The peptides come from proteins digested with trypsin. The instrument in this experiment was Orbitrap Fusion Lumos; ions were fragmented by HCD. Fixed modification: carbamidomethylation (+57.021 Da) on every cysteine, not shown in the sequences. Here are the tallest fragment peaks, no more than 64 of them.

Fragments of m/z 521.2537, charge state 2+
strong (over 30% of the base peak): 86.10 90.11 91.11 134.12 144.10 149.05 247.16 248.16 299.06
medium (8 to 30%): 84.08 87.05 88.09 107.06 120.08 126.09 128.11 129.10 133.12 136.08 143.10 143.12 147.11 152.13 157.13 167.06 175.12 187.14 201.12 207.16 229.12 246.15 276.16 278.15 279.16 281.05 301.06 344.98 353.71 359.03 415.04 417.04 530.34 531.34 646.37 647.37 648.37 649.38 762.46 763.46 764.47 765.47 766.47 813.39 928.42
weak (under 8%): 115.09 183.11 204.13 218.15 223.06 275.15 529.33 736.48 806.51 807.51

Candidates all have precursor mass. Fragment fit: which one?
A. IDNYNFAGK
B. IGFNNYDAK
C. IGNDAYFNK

Option A, IDNYNFAGK.

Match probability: 95%
Matched peaks: 84.08 -> Imm-K-NH3, 86.10 -> Imm-L/I, 87.05 -> Imm-N, 120.08 -> Imm-F, 129.10 -> y1-H2O, 136.08 -> Imm-Y, 147.11 -> y1, 201.12 -> a2, 204.13 -> y2, 229.12 -> b2, 813.39 -> y7, 928.42 -> y8